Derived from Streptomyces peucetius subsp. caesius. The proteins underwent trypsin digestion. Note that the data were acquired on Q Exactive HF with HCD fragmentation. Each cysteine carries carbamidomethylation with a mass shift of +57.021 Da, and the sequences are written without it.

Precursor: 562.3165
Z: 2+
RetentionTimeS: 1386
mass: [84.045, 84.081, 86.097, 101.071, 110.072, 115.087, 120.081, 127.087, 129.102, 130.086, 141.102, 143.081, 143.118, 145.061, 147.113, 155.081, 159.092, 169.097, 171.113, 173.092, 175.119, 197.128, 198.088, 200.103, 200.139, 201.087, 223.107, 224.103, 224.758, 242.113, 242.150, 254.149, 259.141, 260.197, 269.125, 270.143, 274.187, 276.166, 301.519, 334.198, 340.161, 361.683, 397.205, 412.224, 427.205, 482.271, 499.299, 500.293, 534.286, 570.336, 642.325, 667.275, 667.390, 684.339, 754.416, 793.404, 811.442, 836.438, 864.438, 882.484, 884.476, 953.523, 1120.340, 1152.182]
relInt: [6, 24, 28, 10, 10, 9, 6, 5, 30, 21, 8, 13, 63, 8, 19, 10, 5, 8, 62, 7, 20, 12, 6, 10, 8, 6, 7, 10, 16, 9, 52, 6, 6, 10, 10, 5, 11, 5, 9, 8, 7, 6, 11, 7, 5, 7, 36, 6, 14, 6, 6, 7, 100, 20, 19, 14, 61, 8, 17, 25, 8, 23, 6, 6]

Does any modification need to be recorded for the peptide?
None.

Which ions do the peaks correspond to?
667.390 -> y7 | 143.118 -> a2 | 171.113 -> b2 | 811.442 -> y9 | 242.150 -> b3 | 499.299 -> y5 | 882.484 -> y10 | 953.523 -> y11 | 175.119 -> y1 | 754.416 -> y8 | 143.081 -> internal AA | 224.103 -> internal GSP-H2O | 155.081 -> internal PG | 200.103 -> internal AAG | 242.113 -> internal GSP | 115.087 -> internal AA-CO | 141.102 -> internal PA-CO | 145.061 -> internal GS | 169.097 -> internal PA | 334.198 -> y7 2+ | 482.271 -> y5-NH3 | 570.336 -> y6 | 254.149 -> internal PGV | 127.087 -> internal PG-CO

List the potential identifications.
{"AVAAGSPAPGVAR": "99%"}

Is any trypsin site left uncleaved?
Missed cleavages: none.